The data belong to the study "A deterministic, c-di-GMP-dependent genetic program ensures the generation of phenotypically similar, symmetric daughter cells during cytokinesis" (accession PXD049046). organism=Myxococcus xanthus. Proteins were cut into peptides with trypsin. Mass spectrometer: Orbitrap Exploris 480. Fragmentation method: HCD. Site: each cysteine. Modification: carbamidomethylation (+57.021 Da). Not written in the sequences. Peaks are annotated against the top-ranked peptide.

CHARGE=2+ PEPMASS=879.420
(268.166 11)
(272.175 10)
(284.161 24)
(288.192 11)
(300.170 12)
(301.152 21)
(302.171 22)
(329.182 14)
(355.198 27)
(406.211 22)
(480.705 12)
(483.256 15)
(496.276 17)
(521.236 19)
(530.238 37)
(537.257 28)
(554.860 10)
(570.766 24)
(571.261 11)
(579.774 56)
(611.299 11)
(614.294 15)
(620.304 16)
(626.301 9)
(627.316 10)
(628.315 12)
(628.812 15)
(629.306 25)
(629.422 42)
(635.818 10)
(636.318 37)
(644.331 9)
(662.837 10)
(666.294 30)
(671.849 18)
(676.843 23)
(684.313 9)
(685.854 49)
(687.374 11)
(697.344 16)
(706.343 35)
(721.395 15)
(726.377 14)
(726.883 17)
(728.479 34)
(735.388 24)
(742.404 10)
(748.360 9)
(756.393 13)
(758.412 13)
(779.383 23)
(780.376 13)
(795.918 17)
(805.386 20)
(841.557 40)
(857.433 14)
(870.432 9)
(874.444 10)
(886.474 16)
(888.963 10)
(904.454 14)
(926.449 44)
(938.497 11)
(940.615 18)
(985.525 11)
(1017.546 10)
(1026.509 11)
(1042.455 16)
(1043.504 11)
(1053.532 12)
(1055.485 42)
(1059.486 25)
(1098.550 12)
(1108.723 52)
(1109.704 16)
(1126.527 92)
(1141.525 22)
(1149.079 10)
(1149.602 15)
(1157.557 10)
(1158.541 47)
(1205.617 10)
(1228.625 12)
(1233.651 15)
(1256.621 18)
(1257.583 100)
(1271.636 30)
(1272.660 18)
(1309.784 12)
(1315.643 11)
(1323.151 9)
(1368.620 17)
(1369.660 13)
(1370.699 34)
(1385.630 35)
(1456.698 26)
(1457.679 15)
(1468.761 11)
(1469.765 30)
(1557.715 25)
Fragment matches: b3-H2O = 284.161; internal TAQ = 301.152; b3 = 302.171; b4-H2O = 355.198; y3 = 406.211; b5-H2O = 483.256; y4 = 537.257; b6-H2O = 614.294; y5 = 666.294; y11-H2O^2+ = 684.313; y6 = 779.383; y7 = 926.449; y8 = 1055.485; y9 = 1126.527; y10 = 1257.583; y11-NH3 = 1368.620; y11 = 1385.630; y13 = 1557.715
Best candidate: TVTAQMAEFLEMCVK
ID confidence: 99%
Mods: only the fixed ones; Chemical formula: C75H124N18O24S3; Calculated monoisotopic mass: 1756.8198 Da; Backbone bonds with an ion: 11 of 14; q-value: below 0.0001; Observed mass: 1756.825 Da; Order not fixed by the main ion series: T1-V2, C13-K15
Further peaks fit a co-eluting peptide: QSYQMGHGAVVIASITSCTNTSNPAVLVGAGILAK (4+), giving y9 = 841.557; y10 = 940.615; b11 = 1158.541; y14 = 1309.784